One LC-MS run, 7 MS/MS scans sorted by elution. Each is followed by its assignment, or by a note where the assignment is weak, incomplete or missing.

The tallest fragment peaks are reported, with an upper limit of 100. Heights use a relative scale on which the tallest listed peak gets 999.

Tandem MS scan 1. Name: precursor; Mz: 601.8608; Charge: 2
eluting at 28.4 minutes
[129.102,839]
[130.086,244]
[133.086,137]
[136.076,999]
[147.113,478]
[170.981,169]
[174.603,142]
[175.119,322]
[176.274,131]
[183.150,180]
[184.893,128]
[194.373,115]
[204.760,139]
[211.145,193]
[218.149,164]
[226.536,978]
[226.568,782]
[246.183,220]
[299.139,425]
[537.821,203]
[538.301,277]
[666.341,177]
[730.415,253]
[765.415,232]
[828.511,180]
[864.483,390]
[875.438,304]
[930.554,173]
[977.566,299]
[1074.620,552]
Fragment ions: 147.113 [y1]; 246.183 [y2]; 666.341 [y5]; 765.415 [y6]; 864.483 [y7]; 977.566 [y8]; 1074.620 [y9]; 129.102 [y1-H2O]; 130.086 [y1-NH3]; 183.150 [int(PL-CO)]; 211.145 [int(PL)]; 136.076 [Imm-Y]
Sequence: KPLVVQYEVK
Confidence in the match: confident
Modifications: none
Calculated mass: 1201.7071 Da
Order not fixed by the main ion series: Q6-E8

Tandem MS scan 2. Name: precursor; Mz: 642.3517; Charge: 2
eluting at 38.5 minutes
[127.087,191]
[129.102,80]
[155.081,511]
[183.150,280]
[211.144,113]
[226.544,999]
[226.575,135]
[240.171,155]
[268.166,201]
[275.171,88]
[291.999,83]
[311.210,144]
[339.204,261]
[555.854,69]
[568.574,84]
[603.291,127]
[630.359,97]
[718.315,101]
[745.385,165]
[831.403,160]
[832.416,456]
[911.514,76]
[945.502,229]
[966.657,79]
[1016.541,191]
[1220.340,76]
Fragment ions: no ion series assigned
Sequence: none found

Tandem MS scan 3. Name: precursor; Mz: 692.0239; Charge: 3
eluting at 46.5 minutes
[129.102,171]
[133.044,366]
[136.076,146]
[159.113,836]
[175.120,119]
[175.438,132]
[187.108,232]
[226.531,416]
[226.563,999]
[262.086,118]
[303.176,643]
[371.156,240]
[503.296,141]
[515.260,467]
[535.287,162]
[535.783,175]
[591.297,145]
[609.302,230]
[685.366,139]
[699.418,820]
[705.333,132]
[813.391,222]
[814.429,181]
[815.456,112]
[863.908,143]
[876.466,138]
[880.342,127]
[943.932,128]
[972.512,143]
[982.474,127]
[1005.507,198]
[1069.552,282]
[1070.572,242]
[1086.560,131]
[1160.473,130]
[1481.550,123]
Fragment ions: 175.120 [y1]; 503.296 [y4]; 699.418 [y6]; 972.512 [y9]; 535.287 [y10^2]; 609.302 [b6]; 876.466 [b9]; 1005.507 [b10]; 591.297 [b6-H2O]; 371.156 [int(PSAD)]
Sequence: SPSHTVPGIEPSADPVLQSR
Confidence in the match: fairly confident
Modifications: none
Calculated mass: 2073.0491 Da
Order not fixed by the main ion series: S1-V6, P7-I9, S12-D14, P15-V16, L17-S19

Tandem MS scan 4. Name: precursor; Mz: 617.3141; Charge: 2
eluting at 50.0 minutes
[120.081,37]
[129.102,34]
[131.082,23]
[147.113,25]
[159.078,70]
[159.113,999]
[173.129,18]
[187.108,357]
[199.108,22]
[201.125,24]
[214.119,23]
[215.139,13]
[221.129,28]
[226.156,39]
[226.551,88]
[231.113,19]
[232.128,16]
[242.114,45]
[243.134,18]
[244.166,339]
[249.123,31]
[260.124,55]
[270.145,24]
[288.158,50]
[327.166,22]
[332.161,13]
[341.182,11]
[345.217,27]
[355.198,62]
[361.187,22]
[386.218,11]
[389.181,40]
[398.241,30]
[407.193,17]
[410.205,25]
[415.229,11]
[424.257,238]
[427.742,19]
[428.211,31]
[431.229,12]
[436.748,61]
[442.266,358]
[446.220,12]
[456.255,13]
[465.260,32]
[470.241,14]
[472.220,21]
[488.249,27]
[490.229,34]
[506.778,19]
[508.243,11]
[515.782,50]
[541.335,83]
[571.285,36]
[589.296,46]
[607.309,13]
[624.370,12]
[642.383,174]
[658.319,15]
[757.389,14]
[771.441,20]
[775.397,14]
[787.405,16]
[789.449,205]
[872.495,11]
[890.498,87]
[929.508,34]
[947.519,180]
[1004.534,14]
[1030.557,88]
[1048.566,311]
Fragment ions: 147.113 [y1]; 244.166 [y2]; 446.220 [y4]; 187.108 [b2]; 288.158 [b3]; 787.405 [b8]; 129.102 [y1-H2O]; 226.156 [y2-H2O]; 341.182 [y3-H2O]; 428.211 [y4-H2O]; 270.145 [b3-H2O]; 159.113 [a2]; 332.161 [int(PAY)]; 490.229 [int(PAYAS)]
Sequence: VSTPPAYASDPK isolated at M+1
Confidence in the match: tentative

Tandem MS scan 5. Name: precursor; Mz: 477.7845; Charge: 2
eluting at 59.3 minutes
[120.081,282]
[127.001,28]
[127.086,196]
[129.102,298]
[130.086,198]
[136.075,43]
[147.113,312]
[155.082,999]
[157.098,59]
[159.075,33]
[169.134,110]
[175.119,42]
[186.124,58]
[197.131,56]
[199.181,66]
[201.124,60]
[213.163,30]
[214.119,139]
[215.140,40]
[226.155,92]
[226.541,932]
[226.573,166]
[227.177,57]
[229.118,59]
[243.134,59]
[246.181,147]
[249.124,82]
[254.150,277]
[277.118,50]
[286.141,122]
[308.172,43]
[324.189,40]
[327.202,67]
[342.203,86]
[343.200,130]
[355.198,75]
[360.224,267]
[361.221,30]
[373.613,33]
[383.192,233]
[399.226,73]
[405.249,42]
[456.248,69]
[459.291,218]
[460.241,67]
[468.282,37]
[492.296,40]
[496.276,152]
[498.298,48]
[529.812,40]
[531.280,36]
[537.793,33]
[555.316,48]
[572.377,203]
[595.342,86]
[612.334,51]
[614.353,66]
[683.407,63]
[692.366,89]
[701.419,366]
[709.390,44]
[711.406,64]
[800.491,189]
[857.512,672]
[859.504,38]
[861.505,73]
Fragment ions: 147.113 [y1]; 246.181 [y2]; 360.224 [y3]; 459.291 [y4]; 572.377 [y5]; 701.419 [y6]; 800.491 [y7]; 857.512 [y8]; 155.082 [b2]; 254.150 [b3]; 383.192 [b4]; 496.276 [b5]; 595.342 [b6]; 709.390 [b7]; 129.102 [y1-H2O]; 130.086 [y1-NH3]; 343.200 [y3-NH3]; 683.407 [y6-H2O]; 692.366 [b7-NH3]; 127.086 [a2]; 226.155 [a3]; 355.198 [a4]; 468.282 [a5]; 157.098 [int(GV)]; 186.124 [int(VN-CO)]; 201.124 [int(VE-CO)]; 214.119 [int(VN)]; 215.140 [int(EI-CO)]; 229.118 [int(VE)]; 243.134 [int(EI)]; 286.141 [int(GVE)]; 324.189 [int(VEI-H2O)]; 327.202 [int(IVN)]; 342.203 [int(VEI)]; 399.226 [int(GVEI)]; 456.248 [int(EIVN)]
Sequence: PGVEIVNVK
Confidence in the match: confident
Modifications: none
Calculated mass: 953.5546 Da
Order not fixed by the main ion series: none

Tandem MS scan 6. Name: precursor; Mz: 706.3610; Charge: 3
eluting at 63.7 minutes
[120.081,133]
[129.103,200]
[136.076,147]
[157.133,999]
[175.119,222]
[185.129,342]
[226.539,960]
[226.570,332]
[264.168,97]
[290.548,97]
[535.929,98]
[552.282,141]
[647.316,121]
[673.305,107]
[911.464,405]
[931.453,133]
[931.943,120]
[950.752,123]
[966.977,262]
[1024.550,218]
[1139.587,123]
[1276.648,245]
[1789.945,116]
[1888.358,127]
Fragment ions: 175.119 [y1]; 552.282 [y4]; 911.464 [y7]; 1024.550 [y8]; 1139.587 [y9]; 1276.648 [y10]; 931.453 [y15^2]; 966.977 [y16^2]; 185.129 [b2]; 157.133 [a2]; 136.076 [Imm-Y]
Sequence: AIASLEQQHDLPYVVYDR
Confidence in the match: fairly confident
Modifications: none
Calculated mass: 2116.0589 Da
Order not fixed by the main ion series: A1-I2, S4-Q8, P12-V14, V15-D17

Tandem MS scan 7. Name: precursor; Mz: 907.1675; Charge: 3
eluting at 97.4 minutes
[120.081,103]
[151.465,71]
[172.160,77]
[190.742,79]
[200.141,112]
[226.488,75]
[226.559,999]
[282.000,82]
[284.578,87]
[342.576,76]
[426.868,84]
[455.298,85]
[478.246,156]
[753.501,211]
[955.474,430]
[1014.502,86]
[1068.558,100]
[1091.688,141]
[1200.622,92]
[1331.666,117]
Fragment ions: 955.474 [y9]; 478.246 [y9^2]; 1068.558 [y10]; 753.501 [b7]; 1091.688 [b10]
Sequence: RAVILSLPLQIEGEMLPPDVADSVR isolated at M+1
Confidence in the match: tentative

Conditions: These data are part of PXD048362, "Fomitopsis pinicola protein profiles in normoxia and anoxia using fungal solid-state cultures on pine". The sample is from Fomitopsis pinicola. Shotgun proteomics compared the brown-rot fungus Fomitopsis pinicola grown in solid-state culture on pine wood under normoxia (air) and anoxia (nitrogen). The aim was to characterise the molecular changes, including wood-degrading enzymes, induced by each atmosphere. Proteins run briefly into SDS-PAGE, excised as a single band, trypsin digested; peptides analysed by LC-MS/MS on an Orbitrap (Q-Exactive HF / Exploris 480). Digested with trypsin. Instrument | Orbitrap Exploris 480.